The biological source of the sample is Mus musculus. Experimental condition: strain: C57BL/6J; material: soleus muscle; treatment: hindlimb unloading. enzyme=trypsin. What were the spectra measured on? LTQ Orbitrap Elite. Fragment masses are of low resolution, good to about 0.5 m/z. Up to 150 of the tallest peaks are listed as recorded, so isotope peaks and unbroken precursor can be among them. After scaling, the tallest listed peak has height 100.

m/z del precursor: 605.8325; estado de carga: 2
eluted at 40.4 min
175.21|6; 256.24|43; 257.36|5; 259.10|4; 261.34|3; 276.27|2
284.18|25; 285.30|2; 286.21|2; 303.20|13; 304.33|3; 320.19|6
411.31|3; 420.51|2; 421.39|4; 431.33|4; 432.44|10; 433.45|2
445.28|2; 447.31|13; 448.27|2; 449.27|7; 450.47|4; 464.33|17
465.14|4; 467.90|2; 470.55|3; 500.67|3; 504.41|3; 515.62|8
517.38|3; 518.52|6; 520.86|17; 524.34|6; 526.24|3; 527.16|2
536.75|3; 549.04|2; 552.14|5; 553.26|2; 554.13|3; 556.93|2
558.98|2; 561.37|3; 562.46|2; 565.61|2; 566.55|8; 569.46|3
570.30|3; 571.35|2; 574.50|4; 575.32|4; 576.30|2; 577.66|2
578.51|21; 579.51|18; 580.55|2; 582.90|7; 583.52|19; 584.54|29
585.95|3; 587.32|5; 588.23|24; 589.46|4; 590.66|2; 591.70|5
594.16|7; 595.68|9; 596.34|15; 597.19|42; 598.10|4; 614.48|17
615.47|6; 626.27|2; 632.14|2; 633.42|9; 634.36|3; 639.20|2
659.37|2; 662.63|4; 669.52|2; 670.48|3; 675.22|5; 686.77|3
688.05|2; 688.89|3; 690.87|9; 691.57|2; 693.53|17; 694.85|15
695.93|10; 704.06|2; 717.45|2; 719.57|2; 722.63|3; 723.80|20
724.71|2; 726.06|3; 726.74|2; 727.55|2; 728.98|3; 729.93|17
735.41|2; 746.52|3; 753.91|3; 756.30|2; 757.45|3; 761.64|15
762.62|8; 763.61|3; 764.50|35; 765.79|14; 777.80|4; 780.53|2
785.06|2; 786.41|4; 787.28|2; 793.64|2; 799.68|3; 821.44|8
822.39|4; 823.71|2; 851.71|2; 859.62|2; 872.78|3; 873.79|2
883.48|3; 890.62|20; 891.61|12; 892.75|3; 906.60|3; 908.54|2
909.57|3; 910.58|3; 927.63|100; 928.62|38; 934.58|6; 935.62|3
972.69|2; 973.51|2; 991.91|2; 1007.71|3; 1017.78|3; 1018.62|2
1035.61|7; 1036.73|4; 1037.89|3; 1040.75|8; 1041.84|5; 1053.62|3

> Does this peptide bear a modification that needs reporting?
Yes, this peptide has carbamidomethylation on the N-terminus.

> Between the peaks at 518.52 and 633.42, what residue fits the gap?
Peak-to-peak difference 114.90; matches aspartate (D), residue mass 115.03.

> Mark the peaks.
ion	m/z
y1	175.21
y2	303.20
y3	431.33
y4	578.51
y5	693.53
y6	764.50
y7	927.63
y7++	464.33
y8++	520.86
b2	284.18
b3	447.31
b4	518.52
b5	633.42
b6	780.53
b7	908.54
y6-H2O	746.52
y7-H2O	909.57
b7-H2O	890.62
a2	256.24
precursor-H2O++	597.19
b3 isotope	448.27
b5 isotope	634.36
y7 isotope	928.62

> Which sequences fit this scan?
[+57.0215]-ILYADFKQR
Estimated confidence: fairly high
Lower-ranked matches: n/a

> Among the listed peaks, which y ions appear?
y1, y2, y3, y4, y5, y6, y7 and y8.